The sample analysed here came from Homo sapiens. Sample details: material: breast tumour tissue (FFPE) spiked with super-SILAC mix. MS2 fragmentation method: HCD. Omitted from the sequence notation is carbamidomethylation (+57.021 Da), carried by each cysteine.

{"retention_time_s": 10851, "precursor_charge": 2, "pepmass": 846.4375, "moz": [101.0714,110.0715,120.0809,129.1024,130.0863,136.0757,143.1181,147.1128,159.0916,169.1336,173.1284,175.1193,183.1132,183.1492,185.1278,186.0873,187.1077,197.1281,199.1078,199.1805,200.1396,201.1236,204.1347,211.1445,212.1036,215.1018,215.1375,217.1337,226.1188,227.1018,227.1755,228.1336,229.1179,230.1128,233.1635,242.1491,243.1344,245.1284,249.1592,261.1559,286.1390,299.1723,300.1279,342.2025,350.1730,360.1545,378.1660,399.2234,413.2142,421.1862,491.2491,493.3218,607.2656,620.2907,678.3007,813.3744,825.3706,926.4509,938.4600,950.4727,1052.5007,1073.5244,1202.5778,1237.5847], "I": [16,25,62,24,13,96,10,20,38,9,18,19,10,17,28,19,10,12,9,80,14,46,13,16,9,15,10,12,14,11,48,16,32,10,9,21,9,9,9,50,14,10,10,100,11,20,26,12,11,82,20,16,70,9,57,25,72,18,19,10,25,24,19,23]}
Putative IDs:
1) ILDLGQNIFAWCGGK (prob. 99%)
Mods: only the fixed ones; Calculated mass: 1690.8501 Da; Precursor mass error: +6.1 ppm; Intensity explained: 62%; Protein: Macrophage-capping protein (CAPG, P40121); Species: Homo sapiens
Ions assigned: {"147.1128": "y1", "204.1347": "y2", "261.1559": "y3", "421.1862": "y4", "607.2656": "y5", "678.3007": "y6", "825.3706": "y7", "938.4600": "y8", "1052.5007": "y9", "1237.5847": "y11", "227.1755": "b2", "342.2025": "b3", "129.1024": "y1-H2O", "130.0863": "y1-NH3", "187.1077": "y2-NH3", "199.1805": "a2", "186.0873": "int(GQ)", "200.1396": "int(NI-CO)", "201.1236": "int(LD-CO)", "228.1336": "int(NI)", "229.1179": "int(LD)", "286.1390": "int(DLG)", "299.1723": "int(LGQ)", "300.1279": "int(GQN)", "399.2234": "int(LDLG)", "413.2142": "int(LGQN)", "101.0714": "immonium Q", "120.0809": "immonium F", "159.0916": "immonium W"}